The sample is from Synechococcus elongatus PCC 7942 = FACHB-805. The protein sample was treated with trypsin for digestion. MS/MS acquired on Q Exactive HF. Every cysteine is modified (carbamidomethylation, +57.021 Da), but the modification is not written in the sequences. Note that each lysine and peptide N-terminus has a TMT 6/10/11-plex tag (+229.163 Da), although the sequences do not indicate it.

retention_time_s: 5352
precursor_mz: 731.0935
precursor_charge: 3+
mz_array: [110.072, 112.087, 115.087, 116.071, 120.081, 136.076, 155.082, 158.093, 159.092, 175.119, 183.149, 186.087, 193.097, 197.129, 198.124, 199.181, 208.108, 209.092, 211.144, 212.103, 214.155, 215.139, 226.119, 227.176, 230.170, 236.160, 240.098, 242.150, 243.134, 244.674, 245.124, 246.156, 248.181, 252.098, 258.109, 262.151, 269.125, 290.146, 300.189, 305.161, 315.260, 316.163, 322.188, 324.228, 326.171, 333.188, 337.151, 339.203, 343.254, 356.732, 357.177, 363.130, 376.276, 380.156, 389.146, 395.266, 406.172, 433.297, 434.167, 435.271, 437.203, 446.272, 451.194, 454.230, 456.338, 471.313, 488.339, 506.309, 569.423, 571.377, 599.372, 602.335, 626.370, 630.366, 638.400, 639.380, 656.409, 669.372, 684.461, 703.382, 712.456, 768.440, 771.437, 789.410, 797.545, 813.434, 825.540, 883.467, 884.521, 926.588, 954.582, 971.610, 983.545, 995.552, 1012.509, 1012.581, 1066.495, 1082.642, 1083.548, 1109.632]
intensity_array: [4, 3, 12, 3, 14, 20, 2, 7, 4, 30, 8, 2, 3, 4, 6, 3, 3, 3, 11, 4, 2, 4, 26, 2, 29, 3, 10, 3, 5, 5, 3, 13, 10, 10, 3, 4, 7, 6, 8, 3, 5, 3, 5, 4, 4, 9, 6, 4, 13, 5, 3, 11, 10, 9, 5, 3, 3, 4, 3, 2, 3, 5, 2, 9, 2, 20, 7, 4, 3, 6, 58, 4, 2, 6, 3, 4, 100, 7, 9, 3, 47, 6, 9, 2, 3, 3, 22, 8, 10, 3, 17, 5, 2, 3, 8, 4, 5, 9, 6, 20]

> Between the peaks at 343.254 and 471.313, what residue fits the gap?
The match is glutamine (Q): gap 128.059, residue mass 128.059.

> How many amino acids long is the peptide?
17 amino acid residues.

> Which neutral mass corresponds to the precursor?
Take the m/z, subtract 1.00728, multiply what remains by 3, and you get 2190.259 Da.

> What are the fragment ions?
y6+ 656.409
b3+ 599.372
b4+ 712.456
y1+ 175.119
intact tag 230.170
internal QP 226.119
b5+ 825.540
b2+ 471.313
y10+ 1109.632
b6+ 954.582
b1+ 343.254
internal PL 211.144
internal EQ-H2O 240.098
y8+ 884.521
a4+ 684.461
y3+ 333.188
y7+ 771.437
internal PQLD 454.230
b7+ 1082.642
internal PL-CO 183.149
y1-NH3+ 158.093
a3+ 571.377
internal QP-CO 198.124
internal LE 243.134
a1+ 315.260
y4+ 446.272
internal PLI 324.228
y6-NH3+ 639.380
y9+ 1012.581
y2+ 262.151
internal LDP 326.171
internal PQL 339.203
internal LE-CO 215.139
imm(R-NH3) 112.087
y9-NH3+ 995.552
a5+ 797.545
internal QL 242.150
internal LL-CO 199.181
a6+ 926.588
internal EQ 258.109
y6-H2O+ 638.400
y3-NH3+ 316.163
y2-NH3+ 245.124
internal PLIA 395.266
internal QLD 357.177
internal LL 227.176
internal QL-CO 214.155

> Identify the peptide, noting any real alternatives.
LQQLLEQPQLDPLIASR (almost certain, 99%)

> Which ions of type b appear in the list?
b1, b2, b3, b4, b5, b6 and b7.

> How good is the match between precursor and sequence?
A theoretical m/z of 731.0931 puts the error at +0.5 ppm.